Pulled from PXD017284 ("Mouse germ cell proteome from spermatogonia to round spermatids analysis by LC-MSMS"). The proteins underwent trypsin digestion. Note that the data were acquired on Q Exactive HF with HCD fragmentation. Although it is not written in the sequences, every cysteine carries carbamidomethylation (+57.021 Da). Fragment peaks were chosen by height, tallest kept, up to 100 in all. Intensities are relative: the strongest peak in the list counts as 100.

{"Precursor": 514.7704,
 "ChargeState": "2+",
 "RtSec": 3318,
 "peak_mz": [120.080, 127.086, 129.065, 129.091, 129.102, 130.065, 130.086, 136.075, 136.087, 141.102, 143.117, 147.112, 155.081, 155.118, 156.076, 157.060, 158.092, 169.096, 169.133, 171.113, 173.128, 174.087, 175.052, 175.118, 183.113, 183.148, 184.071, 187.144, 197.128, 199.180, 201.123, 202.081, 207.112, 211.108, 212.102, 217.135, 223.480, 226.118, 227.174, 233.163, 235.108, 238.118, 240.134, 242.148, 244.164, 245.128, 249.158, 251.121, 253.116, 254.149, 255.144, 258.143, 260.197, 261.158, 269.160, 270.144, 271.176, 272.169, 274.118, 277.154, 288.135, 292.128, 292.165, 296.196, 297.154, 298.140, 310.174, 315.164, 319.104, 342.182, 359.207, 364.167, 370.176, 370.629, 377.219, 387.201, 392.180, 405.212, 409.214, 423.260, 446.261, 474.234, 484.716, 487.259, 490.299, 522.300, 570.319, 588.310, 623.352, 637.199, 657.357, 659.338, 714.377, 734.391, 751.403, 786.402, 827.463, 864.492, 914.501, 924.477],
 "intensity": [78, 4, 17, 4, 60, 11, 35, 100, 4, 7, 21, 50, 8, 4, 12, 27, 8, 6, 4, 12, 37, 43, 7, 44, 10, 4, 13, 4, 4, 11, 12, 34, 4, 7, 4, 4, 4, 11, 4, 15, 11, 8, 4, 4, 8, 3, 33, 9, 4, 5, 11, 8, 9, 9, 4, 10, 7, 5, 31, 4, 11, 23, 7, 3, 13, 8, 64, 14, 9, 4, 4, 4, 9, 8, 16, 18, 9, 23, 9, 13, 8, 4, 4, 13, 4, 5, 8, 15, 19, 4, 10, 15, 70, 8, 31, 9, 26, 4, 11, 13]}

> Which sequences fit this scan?
NSLGSFIYK [confident, 99%]

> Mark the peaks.
- 147.112: y1
- 310.174: y2
- 423.260: y3
- 570.319: y4
- 657.357: y5
- 714.377: y6
- 827.463: y7
- 914.501: y8
- 202.081: b2
- 315.164: b3
- 129.102: y1-H2O
- 130.086: y1-NH3
- 292.165: y2-H2O
- 277.154: y4-NH3^2+
- 184.071: b2-H2O
- 297.154: b3-H2O
- 298.140: b3-NH3
- 174.087: a2
- 143.117: int. LG-CO
- 171.113: int. LG
- 173.128: int. SL-CO
- 183.113: int. SL-H2O
- 201.123: int. SL
- 207.112: int. SF-CO
- 233.163: int. FI-CO
- 235.108: int. SF
- 240.134: int. SLG-H2O
- 258.143: int. SLG
- 261.158: int. FI
- 274.118: int. GSF-H2O
- 292.128: int. GSF
- 405.212: int. LGSF
- 120.080: imm F
- 136.075: imm Y

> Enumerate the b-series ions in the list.
b2 and b3.

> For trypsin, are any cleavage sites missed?
None present.